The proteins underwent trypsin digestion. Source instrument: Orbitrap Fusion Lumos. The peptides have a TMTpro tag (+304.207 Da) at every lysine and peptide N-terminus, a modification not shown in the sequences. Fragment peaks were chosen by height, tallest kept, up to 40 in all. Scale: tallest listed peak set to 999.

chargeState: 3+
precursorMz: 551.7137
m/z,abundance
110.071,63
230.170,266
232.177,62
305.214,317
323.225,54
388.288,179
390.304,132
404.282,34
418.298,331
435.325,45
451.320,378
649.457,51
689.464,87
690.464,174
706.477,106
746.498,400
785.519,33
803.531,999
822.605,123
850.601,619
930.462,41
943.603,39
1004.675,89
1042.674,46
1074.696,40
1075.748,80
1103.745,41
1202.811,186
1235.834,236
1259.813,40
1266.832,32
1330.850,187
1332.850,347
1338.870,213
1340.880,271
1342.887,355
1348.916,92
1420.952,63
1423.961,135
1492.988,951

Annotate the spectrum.
305.21 intact tag; 390.30 a1; 418.30 b1; 451.32 y1; 649.46 y3; 706.48 y4; 803.53 y5; 822.61 a2; 850.60 b2; 1004.68 b4; 1075.75 a5; 1103.75 b5; 1202.81 b6; 1235.83 y6

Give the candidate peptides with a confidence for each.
{"LKPGVVK": "firm"}

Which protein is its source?
LIM domain only 7 (Lmo7, A0AAQ4VMW3), residues 52 to 58.